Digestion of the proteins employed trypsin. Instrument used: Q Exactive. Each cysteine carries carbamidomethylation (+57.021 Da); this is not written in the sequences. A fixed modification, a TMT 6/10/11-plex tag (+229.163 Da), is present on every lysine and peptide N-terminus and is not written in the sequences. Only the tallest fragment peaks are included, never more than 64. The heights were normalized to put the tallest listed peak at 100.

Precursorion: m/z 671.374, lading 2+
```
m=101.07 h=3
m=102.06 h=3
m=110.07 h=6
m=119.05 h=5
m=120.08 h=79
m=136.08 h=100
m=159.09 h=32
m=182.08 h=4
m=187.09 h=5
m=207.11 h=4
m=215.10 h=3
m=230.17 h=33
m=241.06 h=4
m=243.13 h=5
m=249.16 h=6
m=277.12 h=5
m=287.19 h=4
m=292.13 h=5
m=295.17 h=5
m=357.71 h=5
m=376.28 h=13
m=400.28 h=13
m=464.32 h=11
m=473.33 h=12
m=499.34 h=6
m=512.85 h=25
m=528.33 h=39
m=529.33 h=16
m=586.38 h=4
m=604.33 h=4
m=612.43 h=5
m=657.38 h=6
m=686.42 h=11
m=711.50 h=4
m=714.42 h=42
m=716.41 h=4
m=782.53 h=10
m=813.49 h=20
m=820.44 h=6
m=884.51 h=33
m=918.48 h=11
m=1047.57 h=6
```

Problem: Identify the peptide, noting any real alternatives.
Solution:
* GLQWVAYIY (prob. 0.99)

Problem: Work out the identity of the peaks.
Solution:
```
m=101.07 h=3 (imm. Q)
m=102.06 h=3 (unknown)
m=110.07 h=6 (unknown)
m=119.05 h=5 (unknown)
m=120.08 h=79 (unknown)
m=136.08 h=100 (imm. Y)
m=159.09 h=32 (imm. W)
m=182.08 h=4 (y1)
m=187.09 h=5 (unknown)
m=207.11 h=4 (unknown)
m=215.10 h=3 (unknown)
m=230.17 h=33 (whole tag)
m=241.06 h=4 (unknown)
m=243.13 h=5 (unknown)
m=249.16 h=6 (unknown)
m=277.12 h=5 (unknown)
m=287.19 h=4 (b1)
m=292.13 h=5 (unknown)
m=295.17 h=5 (y2)
m=357.71 h=5 (unknown)
m=376.28 h=13 (unknown)
m=400.28 h=13 (b2)
m=464.32 h=11 (unknown)
m=473.33 h=12 (unknown)
m=499.34 h=6 (unknown)
m=512.85 h=25 (unknown)
m=528.33 h=39 (b3)
m=529.33 h=16 (unknown)
m=586.38 h=4 (unknown)
m=604.33 h=4 (unknown)
m=612.43 h=5 (unknown)
m=657.38 h=6 (unknown)
m=686.42 h=11 (a4)
m=711.50 h=4 (unknown)
m=714.42 h=42 (b4)
m=716.41 h=4 (unknown)
m=782.53 h=10 (unknown)
m=813.49 h=20 (b5)
m=820.44 h=6 (unknown)
m=884.51 h=33 (b6)
m=918.48 h=11 (unknown)
m=1047.57 h=6 (b7)
```

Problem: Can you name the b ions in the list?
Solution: b1, b2, b3, b4, b5, b6 and b7.

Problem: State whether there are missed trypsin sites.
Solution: No missed cleavages.